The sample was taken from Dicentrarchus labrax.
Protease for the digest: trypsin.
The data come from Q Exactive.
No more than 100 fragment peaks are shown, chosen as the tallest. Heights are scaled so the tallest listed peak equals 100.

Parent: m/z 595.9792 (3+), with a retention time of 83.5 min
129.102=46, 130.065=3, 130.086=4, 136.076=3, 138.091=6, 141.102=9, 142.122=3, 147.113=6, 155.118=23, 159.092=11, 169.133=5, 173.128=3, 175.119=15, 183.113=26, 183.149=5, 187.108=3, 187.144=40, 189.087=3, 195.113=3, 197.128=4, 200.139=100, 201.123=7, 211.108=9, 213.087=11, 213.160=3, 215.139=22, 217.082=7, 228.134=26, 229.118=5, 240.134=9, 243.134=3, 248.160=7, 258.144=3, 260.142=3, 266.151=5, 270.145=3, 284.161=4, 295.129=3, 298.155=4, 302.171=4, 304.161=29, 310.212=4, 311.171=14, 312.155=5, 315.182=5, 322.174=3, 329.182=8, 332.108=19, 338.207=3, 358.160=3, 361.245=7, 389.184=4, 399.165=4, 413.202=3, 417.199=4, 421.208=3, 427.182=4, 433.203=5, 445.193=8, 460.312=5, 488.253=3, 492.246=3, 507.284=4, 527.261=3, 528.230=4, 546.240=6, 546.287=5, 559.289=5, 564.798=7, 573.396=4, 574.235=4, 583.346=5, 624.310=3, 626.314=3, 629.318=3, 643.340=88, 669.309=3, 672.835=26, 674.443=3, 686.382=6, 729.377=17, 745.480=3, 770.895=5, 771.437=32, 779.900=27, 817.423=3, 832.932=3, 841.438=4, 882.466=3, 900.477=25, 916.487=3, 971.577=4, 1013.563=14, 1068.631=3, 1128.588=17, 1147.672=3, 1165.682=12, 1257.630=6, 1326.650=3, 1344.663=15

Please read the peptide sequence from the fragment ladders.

Precursor m/z 595.9792, charge 3+, neutral mass 1784.916 Da.

Stepping through the y ions from the C-terminus, beginning from water plus a proton (19.018):
y1 175.119: +156.101 = R
y2 304.161: +129.042 = E
y3 433.203: +129.042 = E
y4 546.287: +113.084 = L/I
y5 643.340: +97.053 = P
y6 771.437: +128.097 = K
y7 900.477: +129.040 = E
y8 1013.563: +113.086 = L/I
y9 1128.588: +115.025 = D
y10 1257.630: +129.042 = E
y11 1344.663: +87.033 = S
What remains between the final y ion and the whole peptide (MH+)? 441.26 = a gap that this step does not resolve

b ions read from the N-terminal end; the starting point is a proton (1.007):
b2 228.134: +227.127 = a gap (could be A + R, or L/I + N, or Q + V, in either order)
b3 329.182: +101.048 = T

Joining the ladders at b 329.182 and y 1344.663: 113.09 = L/I

That gives {227.127}TLSEDLEKPLEER; these steps do not settle the rest. Leu and Ile weigh the same, so both are written L.

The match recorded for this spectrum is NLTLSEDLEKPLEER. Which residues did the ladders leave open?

- NL: calculated 227.127, observed 227.127
The whole peptide comes to 1784.916 Da, against 1784.916 measured.

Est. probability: 99%
Fragment assignments: 175.119 y1 +R, 304.161 y2 +E, 433.203 y3 +E, 546.287 y4 +L, 643.340 y5 +P, 322.174 y5^2+, 771.437 y6 +K, 900.477 y7 +E, 1013.563 y8 +L, 507.284 y8^2+, 1128.588 y9 +D, 564.798 y9^2+, 1257.630 y10 +E, 629.318 y10^2+, 1344.663 y11 +S, 672.835 y11^2+, 729.377 y12^2+ +L, 779.900 y13^2+ +T, 228.134 b2 +NL, 329.182 b3 +T, 626.314 y5-NH3, 882.466 y7-H2O, 1326.650 y11-H2O, 770.895 y13-H2O^2+, 211.108 b2-NH3, 311.171 b3-H2O, 312.155 b3-NH3, 200.139 a2, 173.128 internal LS-CO, 183.113 internal LS-H2O, 187.144 internal LT-CO, 189.087 internal SE-CO, 197.128 internal LT-H2O, 201.123 internal LS, 215.139 internal LT, 217.082 internal SE, 229.118 internal DL, 240.134 internal EK-H2O, 243.134 internal LE, 258.144 internal EK, 284.161 internal TLS-H2O, 302.171 internal TLS, 332.108 internal SED, 358.160 internal EDL, 445.193 internal LSED